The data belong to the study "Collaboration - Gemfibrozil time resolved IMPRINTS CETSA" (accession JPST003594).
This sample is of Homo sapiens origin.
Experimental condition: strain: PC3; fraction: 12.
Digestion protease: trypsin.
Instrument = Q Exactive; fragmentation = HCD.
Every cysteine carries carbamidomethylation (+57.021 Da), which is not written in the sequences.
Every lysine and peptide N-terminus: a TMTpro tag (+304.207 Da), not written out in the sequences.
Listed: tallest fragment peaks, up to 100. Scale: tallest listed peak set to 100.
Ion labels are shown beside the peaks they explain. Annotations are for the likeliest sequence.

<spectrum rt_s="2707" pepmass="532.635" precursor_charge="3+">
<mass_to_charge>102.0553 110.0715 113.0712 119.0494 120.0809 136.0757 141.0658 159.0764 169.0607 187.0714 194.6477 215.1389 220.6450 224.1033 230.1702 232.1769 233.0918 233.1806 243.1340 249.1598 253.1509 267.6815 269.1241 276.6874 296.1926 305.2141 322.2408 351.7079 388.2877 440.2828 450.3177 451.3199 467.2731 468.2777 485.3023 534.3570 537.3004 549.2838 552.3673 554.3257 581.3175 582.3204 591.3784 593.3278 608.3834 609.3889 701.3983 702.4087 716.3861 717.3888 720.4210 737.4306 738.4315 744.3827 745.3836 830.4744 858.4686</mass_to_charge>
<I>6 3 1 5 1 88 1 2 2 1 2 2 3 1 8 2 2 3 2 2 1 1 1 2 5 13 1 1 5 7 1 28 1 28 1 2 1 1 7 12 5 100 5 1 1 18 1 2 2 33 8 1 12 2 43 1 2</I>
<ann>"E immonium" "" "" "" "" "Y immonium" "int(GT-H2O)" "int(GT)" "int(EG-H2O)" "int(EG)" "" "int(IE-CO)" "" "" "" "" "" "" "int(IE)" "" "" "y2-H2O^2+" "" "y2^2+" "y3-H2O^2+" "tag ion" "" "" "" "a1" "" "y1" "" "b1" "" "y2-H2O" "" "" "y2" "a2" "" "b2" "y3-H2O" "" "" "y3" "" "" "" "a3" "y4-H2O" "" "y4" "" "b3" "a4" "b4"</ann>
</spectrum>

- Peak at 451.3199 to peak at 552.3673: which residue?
  A residue mass of 101.0477, that of threonine (T), matches the observed gap of 101.0474.

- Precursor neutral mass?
  It is 1594.883 Da, since (m/z − 1.00728) × 3 gives that value.

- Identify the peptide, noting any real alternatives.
  YNYIEGTK 0.99

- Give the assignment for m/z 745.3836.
  The ion b3 gives the peak at m/z 745.3836; it corresponds to the first 3 residues (YNY), charge 1+.

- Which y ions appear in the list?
  y1, y2, y3 and y4.

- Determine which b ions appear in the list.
  b1, b2, b3 and b4.

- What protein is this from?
  Cytosolic non-specific dipeptidase (CNDP2, Q96KP4), residues 454 to 461.